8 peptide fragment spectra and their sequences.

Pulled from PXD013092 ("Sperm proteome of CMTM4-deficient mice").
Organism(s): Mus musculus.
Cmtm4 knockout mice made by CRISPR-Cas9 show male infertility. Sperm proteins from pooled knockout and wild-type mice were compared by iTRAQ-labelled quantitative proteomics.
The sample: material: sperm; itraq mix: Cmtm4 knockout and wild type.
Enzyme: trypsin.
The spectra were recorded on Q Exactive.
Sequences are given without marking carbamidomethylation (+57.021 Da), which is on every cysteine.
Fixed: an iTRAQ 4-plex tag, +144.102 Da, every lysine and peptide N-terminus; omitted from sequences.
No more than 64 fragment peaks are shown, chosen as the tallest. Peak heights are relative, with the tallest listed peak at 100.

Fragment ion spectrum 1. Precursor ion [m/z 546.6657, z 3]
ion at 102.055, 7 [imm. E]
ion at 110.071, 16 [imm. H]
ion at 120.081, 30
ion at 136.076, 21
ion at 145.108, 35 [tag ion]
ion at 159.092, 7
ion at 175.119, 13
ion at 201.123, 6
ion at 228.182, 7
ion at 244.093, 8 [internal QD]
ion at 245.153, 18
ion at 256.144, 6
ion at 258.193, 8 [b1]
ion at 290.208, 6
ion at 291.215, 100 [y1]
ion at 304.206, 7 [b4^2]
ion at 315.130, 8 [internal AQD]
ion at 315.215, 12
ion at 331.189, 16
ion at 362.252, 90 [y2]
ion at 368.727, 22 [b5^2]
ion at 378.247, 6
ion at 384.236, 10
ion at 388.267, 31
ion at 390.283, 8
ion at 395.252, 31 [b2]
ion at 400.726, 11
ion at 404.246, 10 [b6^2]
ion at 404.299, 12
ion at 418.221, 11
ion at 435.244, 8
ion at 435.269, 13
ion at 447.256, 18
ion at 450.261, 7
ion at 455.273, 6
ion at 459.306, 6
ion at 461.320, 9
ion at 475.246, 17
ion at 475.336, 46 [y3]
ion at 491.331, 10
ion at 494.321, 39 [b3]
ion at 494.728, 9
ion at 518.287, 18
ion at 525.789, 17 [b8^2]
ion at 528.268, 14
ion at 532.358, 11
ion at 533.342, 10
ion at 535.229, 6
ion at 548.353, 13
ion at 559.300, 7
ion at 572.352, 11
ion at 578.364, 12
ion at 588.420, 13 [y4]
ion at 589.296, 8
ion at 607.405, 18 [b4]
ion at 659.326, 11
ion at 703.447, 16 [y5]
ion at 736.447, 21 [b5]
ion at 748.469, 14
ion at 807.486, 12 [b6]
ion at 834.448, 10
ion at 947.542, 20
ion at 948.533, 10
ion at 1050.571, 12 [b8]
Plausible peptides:
1. IHVLEAQDLIAK (99%)
Molecular formula: C69[13C]6H128N18[15N]2O20 | Cleavages seen: 11 of 11 | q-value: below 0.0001 | Source protein: Extended synaptotagmin-1 (Esyt1, Q3U7R1) | Neutral mass: 1636.975 Da

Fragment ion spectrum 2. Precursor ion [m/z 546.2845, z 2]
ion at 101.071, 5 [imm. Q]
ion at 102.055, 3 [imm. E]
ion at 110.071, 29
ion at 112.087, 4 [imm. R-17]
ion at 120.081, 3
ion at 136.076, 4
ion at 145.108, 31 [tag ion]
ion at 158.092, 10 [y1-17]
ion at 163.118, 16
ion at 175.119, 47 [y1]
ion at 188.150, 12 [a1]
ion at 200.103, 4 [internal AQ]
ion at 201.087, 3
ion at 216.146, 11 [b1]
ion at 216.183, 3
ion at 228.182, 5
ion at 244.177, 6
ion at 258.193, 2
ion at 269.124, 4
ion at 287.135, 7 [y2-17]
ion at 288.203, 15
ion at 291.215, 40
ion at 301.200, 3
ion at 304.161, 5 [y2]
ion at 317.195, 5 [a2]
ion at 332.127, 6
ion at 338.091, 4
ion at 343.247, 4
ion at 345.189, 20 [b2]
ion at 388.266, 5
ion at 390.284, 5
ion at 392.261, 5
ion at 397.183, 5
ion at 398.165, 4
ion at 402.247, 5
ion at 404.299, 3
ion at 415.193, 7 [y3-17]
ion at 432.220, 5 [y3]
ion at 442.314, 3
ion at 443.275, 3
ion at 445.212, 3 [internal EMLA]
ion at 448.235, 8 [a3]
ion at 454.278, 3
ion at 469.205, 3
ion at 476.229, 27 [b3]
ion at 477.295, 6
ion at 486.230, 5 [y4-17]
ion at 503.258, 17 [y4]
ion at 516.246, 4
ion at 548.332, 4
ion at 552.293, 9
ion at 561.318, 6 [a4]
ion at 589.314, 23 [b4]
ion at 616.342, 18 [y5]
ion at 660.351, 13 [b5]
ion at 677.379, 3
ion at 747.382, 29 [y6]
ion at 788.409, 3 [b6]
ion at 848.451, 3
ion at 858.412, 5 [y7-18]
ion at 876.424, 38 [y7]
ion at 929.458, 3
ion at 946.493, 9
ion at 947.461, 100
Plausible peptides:
1. AEMLAQER (99%)
Molecular formula: C42[13C]3H78N13[15N]O15S | Cleavages seen: 7 of 7 | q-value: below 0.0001 | Source protein: Cilia- and flagella-associated protein 45 (Cfap45, Q9D9U9) | Neutral mass: 1090.554 Da

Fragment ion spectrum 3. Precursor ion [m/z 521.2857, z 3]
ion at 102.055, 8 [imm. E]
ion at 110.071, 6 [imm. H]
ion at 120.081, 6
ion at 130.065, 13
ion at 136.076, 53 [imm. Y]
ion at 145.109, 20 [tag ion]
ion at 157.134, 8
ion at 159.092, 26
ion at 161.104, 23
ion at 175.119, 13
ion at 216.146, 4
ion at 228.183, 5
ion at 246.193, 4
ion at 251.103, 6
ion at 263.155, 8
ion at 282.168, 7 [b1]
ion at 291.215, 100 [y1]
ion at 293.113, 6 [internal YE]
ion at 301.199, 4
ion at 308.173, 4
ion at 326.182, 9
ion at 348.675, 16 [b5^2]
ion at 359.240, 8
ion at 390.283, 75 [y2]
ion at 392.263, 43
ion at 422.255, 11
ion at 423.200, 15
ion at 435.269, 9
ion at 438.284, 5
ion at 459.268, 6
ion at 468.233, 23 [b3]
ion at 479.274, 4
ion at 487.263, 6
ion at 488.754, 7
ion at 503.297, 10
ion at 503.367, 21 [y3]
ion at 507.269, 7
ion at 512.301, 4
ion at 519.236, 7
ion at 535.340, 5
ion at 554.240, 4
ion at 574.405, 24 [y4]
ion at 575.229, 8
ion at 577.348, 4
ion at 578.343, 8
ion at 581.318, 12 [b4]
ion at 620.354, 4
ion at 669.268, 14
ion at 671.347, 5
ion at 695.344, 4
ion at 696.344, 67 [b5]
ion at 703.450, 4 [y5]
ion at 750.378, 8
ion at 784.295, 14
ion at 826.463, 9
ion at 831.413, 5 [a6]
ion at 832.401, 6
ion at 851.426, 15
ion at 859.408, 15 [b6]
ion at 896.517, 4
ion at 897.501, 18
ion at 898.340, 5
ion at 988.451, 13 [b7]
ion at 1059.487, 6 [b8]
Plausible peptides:
1. HGEIDYEAIVK (99%)
Molecular formula: C65[13C]6H112N16[15N]2O21 | Cleavages seen: 9 of 10 | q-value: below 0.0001 | Source protein: 26S proteasome regulatory subunit 10B (Psmc6, P62334) | Neutral mass: 1560.835 Da

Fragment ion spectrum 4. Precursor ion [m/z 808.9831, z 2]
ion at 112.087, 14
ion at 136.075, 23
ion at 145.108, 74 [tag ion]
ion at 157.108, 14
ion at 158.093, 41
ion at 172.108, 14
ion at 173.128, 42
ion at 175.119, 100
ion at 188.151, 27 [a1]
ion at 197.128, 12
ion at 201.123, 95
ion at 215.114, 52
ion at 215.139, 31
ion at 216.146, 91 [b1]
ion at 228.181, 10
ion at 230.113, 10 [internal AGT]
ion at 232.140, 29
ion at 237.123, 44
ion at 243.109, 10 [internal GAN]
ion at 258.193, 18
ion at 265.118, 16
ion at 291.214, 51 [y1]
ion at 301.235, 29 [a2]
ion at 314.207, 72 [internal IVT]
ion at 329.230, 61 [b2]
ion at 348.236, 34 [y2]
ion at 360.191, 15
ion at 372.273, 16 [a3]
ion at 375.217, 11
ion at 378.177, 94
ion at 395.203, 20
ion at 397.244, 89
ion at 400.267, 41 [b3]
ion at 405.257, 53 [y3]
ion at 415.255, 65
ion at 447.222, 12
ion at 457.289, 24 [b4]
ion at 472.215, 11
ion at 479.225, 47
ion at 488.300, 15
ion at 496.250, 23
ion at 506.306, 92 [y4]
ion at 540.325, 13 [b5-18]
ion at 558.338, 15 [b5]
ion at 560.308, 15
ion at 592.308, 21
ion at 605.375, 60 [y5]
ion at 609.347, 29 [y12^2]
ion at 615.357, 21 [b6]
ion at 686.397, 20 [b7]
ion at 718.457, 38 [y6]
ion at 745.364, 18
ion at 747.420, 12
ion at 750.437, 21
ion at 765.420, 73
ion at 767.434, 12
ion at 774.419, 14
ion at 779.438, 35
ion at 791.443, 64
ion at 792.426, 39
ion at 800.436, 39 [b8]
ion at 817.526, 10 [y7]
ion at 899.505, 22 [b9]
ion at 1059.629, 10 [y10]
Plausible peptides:
1. AIAGTGANVIVTGGK (99%)
Molecular formula: C65[13C]6H125N19[15N]2O21 | Cleavages seen: 14 of 14 | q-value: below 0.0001 | Neutral mass: 1615.952 Da

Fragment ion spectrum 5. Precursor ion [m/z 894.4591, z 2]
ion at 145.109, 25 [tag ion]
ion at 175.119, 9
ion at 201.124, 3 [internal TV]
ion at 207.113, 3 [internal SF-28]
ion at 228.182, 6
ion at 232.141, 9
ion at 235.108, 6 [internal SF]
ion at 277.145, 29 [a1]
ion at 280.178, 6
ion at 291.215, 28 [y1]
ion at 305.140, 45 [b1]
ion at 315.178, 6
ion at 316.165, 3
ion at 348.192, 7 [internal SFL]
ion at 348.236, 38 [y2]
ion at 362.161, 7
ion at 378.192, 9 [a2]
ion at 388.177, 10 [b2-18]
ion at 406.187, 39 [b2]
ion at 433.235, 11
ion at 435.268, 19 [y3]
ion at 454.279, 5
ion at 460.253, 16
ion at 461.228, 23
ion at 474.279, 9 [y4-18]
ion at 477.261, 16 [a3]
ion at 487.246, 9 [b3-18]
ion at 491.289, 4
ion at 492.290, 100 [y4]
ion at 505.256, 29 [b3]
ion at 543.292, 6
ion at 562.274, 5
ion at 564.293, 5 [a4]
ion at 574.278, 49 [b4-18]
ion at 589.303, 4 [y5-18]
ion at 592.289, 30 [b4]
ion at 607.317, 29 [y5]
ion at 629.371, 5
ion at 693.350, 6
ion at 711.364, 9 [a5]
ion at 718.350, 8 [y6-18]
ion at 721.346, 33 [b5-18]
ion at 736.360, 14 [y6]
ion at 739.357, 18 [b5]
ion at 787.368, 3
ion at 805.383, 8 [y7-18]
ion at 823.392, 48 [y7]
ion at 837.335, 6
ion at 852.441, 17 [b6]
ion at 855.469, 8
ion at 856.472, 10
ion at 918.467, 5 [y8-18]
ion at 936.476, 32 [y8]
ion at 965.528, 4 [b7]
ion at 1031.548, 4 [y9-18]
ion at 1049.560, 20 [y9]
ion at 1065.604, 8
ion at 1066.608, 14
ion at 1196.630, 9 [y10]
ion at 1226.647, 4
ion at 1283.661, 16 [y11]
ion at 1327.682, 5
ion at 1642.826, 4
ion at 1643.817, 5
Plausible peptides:
1. CTVSFLLSEDGSGK (99%)
Molecular formula: C71[13C]6H126N18[15N]2O26S | Cleavages seen: 13 of 13 | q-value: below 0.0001 | Source protein: Hexokinase-1 (Hk1, P17710) | Neutral mass: 1786.904 Da

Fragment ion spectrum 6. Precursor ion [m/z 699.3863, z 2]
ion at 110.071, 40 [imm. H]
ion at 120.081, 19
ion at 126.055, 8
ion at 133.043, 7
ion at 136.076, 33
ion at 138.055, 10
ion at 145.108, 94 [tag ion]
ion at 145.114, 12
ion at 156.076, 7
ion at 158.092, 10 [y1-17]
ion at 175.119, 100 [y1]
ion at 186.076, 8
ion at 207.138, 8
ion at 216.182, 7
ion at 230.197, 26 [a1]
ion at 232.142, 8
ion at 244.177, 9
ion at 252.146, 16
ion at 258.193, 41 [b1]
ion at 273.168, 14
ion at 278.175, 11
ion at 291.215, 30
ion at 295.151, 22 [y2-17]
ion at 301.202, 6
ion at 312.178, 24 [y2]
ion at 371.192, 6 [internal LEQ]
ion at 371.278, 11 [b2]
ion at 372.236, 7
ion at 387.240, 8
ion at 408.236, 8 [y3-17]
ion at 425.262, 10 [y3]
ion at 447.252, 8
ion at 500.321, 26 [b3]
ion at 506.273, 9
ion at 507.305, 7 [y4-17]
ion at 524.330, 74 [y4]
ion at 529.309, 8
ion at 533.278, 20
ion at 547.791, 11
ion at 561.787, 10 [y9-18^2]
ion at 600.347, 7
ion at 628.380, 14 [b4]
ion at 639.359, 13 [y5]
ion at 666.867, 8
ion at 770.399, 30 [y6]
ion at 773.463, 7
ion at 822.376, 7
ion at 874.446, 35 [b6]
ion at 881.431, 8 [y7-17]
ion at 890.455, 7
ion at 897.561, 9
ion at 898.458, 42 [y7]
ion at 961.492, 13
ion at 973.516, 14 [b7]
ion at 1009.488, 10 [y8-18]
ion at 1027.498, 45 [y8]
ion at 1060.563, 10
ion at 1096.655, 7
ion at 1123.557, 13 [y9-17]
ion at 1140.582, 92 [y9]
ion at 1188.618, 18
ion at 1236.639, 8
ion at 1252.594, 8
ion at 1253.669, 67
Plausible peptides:
1. ILEQMDVIHR (99%)
Molecular formula: C58[13C]3H104N17[15N]O17S | Cleavages seen: 9 of 9 | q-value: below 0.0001 | Source protein: Dipeptidase 1 (Dpep1, P31428) | Neutral mass: 1396.758 Da

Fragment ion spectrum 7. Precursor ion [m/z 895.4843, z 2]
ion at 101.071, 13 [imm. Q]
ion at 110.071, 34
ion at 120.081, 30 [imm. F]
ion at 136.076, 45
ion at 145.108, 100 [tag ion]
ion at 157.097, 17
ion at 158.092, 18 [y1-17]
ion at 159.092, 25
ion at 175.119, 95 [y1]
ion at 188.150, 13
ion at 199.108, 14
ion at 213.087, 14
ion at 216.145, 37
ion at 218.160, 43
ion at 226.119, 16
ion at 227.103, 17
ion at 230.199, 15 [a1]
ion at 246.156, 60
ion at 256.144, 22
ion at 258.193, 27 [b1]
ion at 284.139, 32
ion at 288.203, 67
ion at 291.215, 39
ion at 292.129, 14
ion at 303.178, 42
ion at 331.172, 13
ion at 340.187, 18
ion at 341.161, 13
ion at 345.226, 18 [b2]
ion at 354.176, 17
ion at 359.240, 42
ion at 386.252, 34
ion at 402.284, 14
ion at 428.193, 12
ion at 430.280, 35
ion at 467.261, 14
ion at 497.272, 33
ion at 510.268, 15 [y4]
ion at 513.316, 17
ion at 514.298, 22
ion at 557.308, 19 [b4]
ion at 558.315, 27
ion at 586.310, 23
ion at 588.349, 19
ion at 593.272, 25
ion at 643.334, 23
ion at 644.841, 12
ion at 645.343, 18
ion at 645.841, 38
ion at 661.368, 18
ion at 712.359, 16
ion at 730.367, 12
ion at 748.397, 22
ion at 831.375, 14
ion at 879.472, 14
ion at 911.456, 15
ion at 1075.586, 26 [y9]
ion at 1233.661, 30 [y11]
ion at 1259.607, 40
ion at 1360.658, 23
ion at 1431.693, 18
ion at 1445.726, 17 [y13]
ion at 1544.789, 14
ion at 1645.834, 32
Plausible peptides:
1. LSPDASPQQLVSTFR (90%)
Molecular formula: C76[13C]3H128N21[15N]O25 | Cleavages seen: 6 of 14 | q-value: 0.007 | Source protein: ATP-binding cassette sub-family A member 2 (Abca2, P41234) | Neutral mass: 1788.954 Da

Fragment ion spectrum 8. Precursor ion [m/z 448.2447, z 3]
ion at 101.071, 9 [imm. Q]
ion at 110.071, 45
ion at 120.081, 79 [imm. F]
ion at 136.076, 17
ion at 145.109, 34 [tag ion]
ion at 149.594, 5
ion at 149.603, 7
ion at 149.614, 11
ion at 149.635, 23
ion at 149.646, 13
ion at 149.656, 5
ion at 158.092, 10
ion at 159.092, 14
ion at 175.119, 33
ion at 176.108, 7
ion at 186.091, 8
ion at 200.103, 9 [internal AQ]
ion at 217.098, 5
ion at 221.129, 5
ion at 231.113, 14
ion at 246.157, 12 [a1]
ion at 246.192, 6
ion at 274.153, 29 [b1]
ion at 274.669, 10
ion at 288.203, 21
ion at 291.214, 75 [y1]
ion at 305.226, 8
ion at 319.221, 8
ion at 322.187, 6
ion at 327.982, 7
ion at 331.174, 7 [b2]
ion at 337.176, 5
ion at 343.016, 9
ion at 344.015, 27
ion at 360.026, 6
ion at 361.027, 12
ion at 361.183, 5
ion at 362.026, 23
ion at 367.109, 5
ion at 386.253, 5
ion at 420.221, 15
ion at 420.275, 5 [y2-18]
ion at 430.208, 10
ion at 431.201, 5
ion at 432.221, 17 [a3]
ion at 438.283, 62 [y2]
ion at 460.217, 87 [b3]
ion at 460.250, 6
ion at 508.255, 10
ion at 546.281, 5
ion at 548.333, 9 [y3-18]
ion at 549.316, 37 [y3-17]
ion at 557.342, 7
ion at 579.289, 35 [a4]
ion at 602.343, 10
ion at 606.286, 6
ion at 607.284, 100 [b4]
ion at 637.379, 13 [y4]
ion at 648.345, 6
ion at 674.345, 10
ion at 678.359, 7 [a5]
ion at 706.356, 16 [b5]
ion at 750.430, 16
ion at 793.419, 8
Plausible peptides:
1. EGEFVAQFK (99%)
Molecular formula: C57[13C]6H95N13[15N]2O17 | Cleavages seen: 7 of 8 | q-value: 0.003 | Source protein: Proliferation-associated protein 2G4 (Pa2g4, P50580) | Neutral mass: 1341.712 Da